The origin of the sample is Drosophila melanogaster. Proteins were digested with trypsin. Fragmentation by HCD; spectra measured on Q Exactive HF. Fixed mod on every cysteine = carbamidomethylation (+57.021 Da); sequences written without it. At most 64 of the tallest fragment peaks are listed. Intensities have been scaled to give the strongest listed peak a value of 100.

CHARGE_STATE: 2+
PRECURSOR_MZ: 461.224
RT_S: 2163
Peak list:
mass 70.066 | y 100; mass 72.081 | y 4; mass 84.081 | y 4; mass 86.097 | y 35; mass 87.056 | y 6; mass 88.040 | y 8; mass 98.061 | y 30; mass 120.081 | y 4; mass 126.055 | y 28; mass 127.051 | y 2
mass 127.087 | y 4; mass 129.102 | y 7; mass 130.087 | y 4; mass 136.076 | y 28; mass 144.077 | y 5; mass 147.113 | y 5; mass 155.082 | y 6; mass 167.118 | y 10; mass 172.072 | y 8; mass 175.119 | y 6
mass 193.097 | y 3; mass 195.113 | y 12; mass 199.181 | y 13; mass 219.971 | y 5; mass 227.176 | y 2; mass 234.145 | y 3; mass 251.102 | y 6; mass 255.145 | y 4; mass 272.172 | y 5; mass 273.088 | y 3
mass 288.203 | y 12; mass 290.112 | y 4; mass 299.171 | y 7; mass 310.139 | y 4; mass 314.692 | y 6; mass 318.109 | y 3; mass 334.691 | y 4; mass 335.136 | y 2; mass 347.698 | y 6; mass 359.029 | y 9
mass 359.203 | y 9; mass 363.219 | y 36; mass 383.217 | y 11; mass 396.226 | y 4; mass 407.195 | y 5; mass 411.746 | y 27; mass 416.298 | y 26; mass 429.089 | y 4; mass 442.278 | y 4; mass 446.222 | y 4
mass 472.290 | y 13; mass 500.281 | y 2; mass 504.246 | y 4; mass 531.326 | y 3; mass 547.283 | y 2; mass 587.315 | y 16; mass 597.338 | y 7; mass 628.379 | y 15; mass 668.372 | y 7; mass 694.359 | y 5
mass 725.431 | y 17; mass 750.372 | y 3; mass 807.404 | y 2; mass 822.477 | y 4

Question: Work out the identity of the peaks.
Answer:
| m/z | ion |
|---|---|
| 175.119 | y1+ +R |
| 272.172 | y2+ +P |
| 359.203 | y3+ +S |
| 472.290 | y4+ +L |
| 587.315 | y5+ +D |
| 750.372 | y6+ +Y |
| 807.404 | y7+ +G |
| 172.072 | b2+ +NG |
| 335.136 | b3+ +Y |
| 255.145 | y2-NH3+ |
| 318.109 | b3-NH3+ |
| 87.056 | a1+ |
| 144.077 | a2+ |
| 70.066 | Imm-P |
| 86.097 | Imm-L/I |
| 88.040 | Imm-D |
| 136.076 | Imm-Y |

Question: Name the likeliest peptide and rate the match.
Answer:
1. NGYDLSPR | very strong, 99%

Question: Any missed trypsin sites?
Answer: No, none.

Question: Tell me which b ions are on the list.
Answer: b2 and b3.

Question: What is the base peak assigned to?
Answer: The peak at m/z 70.066 is assigned to Imm-P, which represents the immonium ion of proline.

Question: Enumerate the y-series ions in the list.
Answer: y1, y2, y3, y4, y5, y6 and y7.